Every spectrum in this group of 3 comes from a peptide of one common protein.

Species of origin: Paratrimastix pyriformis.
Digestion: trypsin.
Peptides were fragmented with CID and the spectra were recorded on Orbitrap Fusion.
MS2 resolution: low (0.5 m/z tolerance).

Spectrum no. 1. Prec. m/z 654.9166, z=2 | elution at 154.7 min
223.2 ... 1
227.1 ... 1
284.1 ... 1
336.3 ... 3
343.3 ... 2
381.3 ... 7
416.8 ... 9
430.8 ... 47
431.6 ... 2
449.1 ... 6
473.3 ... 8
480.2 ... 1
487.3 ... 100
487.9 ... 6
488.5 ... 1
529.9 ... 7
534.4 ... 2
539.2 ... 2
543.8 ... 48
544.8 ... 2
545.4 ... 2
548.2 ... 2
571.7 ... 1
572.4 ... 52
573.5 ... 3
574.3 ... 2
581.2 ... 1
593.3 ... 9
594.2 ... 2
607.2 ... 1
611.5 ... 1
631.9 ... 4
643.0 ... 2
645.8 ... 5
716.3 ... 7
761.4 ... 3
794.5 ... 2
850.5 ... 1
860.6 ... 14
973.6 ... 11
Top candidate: [+229.1629]-LHLPAVLLGF, 0.99
Annotated peaks: 336.3 = y3; 449.1 = y4; 716.3 = y7; 593.3 = b3; 761.4 = b5; 381.3 = b5++; 860.6 = b6; 430.8 = b6++; 973.6 = b7; 487.3 = b7++; 543.8 = b8++; 572.4 = b9++; 645.8 = p-H2O++; 594.2 = b3 isotope

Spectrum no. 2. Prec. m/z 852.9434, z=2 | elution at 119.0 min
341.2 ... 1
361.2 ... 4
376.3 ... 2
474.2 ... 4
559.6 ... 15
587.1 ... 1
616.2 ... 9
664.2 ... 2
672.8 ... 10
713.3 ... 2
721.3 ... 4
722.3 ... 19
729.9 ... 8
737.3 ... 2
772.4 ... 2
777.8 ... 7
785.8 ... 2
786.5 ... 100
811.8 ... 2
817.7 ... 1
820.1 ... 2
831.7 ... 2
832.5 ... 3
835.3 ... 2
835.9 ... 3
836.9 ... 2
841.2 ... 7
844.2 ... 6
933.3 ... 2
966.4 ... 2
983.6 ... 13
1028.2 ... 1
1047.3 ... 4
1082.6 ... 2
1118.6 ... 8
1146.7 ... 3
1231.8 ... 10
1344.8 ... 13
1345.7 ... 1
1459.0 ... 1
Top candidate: [+229.1629]-SNQYPNNALLNID, 0.99
Annotated peaks: 361.2 = y3; 474.2 = y4; 772.4 = y7; 983.6 = y9; 1146.7 = y10; 559.6 = b3; 722.3 = b4; 1118.6 = b8; 1231.8 = b9; 1344.8 = b10; 844.2 = p-H2O++; 1345.7 = b10 isotope

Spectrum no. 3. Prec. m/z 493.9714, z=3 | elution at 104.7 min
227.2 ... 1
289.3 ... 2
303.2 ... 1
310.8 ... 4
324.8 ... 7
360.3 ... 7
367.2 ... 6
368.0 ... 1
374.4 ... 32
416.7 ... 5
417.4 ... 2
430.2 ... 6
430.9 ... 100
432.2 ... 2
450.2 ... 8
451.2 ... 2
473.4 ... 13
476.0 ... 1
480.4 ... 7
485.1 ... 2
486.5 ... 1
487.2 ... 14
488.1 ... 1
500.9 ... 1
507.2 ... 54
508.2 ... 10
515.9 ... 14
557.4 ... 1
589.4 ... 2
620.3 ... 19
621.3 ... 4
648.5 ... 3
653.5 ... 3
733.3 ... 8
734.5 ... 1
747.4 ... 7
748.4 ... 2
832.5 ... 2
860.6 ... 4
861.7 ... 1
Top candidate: [+229.1629]-HLPAVLLGFQR, 0.99
Annotated peaks: 450.2 = y3; 507.2 = y4; 620.3 = y5; 310.8 = y5++; 733.3 = y6; 416.7 = y7++; 480.4 = b2; 648.5 = b4; 324.8 = b4++; 747.4 = b5; 374.4 = b5++; 860.6 = b6; 430.9 = b6++; 487.2 = b7++; 515.9 = b8++; 653.5 = b10++; 451.2 = y3 isotope; 508.2 = y4 isotope; 621.3 = y5 isotope; 734.5 = y6 isotope; 748.4 = b5 isotope; 861.7 = b6 isotope

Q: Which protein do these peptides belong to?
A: 60S ribosomal protein L35a-1 (PAPYR_3119, A0ABQ8UT20).

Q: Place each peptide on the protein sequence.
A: LHLPAVLLGF (4-13), HLPAVLLGFQR (5-15), SNQYPNNALLNID (18-30).

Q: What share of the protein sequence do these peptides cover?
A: The covered part amounts to 25 of 109 residues (23%).